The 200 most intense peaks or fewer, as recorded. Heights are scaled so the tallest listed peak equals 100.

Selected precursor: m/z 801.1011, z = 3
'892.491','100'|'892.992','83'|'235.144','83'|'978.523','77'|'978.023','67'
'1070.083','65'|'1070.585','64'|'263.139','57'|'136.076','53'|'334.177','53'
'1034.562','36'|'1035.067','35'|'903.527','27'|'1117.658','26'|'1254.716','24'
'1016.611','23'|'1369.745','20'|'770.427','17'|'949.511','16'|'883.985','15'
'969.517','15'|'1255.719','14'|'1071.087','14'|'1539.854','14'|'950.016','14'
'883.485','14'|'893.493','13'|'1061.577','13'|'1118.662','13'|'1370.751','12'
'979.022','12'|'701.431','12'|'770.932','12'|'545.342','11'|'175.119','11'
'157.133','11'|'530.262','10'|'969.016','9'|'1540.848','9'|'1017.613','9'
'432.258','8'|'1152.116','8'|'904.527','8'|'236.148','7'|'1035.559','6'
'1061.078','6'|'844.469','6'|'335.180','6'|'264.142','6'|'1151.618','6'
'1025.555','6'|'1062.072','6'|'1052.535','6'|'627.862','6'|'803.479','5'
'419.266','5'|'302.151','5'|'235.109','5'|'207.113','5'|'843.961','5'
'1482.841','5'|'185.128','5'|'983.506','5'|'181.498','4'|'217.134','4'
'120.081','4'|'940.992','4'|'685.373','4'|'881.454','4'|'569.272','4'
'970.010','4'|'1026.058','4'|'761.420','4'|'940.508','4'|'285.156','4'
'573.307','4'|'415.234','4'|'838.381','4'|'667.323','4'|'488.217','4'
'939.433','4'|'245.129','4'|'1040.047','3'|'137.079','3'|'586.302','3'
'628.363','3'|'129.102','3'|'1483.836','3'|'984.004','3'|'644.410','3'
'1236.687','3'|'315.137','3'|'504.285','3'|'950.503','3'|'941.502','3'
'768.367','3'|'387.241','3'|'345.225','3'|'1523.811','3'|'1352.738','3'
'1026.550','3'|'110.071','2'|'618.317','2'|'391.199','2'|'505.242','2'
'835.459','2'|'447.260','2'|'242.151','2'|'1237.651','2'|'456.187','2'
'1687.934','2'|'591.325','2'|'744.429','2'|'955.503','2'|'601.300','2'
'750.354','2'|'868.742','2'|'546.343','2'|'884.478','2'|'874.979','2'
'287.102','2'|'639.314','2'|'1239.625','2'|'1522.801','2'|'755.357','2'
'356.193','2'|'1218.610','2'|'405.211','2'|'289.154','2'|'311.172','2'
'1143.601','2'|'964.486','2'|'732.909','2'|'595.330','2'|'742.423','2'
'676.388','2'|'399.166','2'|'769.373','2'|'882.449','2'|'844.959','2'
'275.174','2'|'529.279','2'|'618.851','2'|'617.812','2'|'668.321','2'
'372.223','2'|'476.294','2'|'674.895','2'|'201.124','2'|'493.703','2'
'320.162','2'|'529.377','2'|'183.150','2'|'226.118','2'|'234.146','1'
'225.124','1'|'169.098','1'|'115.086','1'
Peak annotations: 175.119 = y_1 +R | 345.225 = y_3 +GL | 432.258 = y_4 +S | 545.342 = y_5 +I | 644.410 = y_6 +V | 701.431 = y_7 +G | 903.527 = y_9 +TT | 1016.611 = y_10 +L | 1117.658 = y_11 +T | 1254.716 = y_12 +H | 627.862 = y_12^2 | 1369.745 = y_13 +D | 685.373 = y_13^2 | 1482.841 = y_14 +L | 1539.854 = y_15 +G | 770.427 = y_15^2 | 843.961 = y_16^2 +F | 892.491 = y_17^2 +P | 949.511 = y_18^2 +N | 978.023 = y_19^2 +G | 1034.562 = y_20^2 +I | 1070.083 = y_21^2 +A | 1151.618 = y_22^2 +Y | 263.139 = b_2 +VY | 334.177 = b_3 +A | 447.260 = b_4 +I | 504.285 = b_5 +G | 415.234 = y_4-NH3 | 732.909 = y_14-H2O^2 | 761.420 = y_15-H2O^2 | 883.485 = y_17-H2O^2 | 940.508 = y_18-H2O^2 | 940.992 = y_18-NH3^2 | 969.016 = y_19-H2O^2 | 969.517 = y_19-NH3^2 | 1025.555 = y_20-H2O^2 | 1061.078 = y_21-H2O^2 | 1061.577 = y_21-NH3^2 | 245.129 = b_2-H2O | 601.300 = b_6-NH3 | 235.144 = a_2 | 419.266 = a_4 | 157.133 = AI-CO internal | 185.128 = AI internal | 201.124 = IS internal | 207.113 = YA-CO internal | 235.109 = YA internal | 242.151 = AIG internal | 285.156 = IGN internal | 302.151 = PFG internal | 356.193 = AIGN internal | 405.211 = YAIG internal | 530.262 = PFGLD internal | 667.323 = PFGLDH internal | 110.071 = immonium H | 120.081 = immonium F | 136.076 = immonium Y | 137.079 = immonium Y M+1 | 236.148 = a_2 M+1 | 264.142 = b_2 M+1 | 335.180 = b_3 M+1 | 546.343 = y_5 M+1 | 628.363 = y_12^2 M+1 | 668.321 = PFGLDH internal M+1 | 770.932 = y_15^2 M+1 | 844.469 = y_16^2 M+1 | 883.985 = y_17-H2O^2 M+1 | 892.992 = y_17^2 M+1 | 893.493 = y_17^2 M+2 | 904.527 = y_9 M+1 | 941.502 = y_18-NH3^2 M+1 | 950.016 = y_18^2 M+1 | 970.010 = y_19-NH3^2 M+1 | 978.523 = y_19^2 M+1 | 979.022 = y_19^2 M+2 | 1017.613 = y_10 M+1 | 1026.058 = y_20-H2O^2 M+1 | 1035.067 = y_20^2 M+1 | 1035.559 = y_20^2 M+2 | 1062.072 = y_21-NH3^2 M+1 | 1070.585 = y_21^2 M+1 | 1071.087 = y_21^2 M+2 | 1118.662 = y_11 M+1 | 1152.116 = y_22^2 M+1 | 1255.719 = y_12 M+1 | 1370.751 = y_13 M+1 | 1483.836 = y_14 M+1 | 1540.848 = y_15 M+1
Possible peptides:
1. VYAIGNPFGLDHTLTTGVISGLR (prob. 99%)
Chemical formula: C109H173N29O32 | Calculated mass: 2400.2801 Da | Mass error: +0.6 ppm | Share of listed intensity explained: 89% | Bonds covered: 20 of 22 | Residues the ladder does not order: G21-L22

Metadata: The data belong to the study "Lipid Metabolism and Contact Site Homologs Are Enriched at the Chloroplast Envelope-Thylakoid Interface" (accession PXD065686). Sample species: Lathyrus oleraceus. The study asks how lipids move from the chloroplast envelope to the thylakoid membrane, testing for direct membrane contacts. Pea chloroplast membranes were split into inner envelope and thylakoid fractions and then separated on continuous sucrose gradients. Serial gradient fractions were profiled by proteomics to find proteins enriched in an intermediate-density membrane population. Experimental condition: material: chloroplast membrane fraction; extract: sucrose gradient membrane fraction, in-gel tryptic digest. Digest: trypsin. The data come from Orbitrap Eclipse.